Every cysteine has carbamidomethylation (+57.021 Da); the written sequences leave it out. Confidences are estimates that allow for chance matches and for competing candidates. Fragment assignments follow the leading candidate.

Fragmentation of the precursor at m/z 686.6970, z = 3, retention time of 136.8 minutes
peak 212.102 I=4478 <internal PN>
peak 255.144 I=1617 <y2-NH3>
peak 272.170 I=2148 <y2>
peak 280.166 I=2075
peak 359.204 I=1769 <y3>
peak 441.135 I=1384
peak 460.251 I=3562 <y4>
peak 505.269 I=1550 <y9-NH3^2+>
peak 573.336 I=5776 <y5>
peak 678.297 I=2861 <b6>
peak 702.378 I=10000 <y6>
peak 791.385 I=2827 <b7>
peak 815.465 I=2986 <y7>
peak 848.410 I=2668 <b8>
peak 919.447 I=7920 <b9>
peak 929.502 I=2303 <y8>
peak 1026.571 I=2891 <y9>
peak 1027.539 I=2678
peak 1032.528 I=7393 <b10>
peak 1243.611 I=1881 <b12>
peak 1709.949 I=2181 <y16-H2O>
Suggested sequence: CAVLN[Ammonia-loss]HLGALPNIELTSPR, fair, 70%

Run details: The sample was sourced from Homo sapiens. Conditions of this sample: material: retinal pigment epithelium, organelle-enriched fraction; clinical group: no AMD (Minnesota Grading System stage 1). The peptides come from proteins digested with trypsin. Run on Orbitrap Fusion Lumos.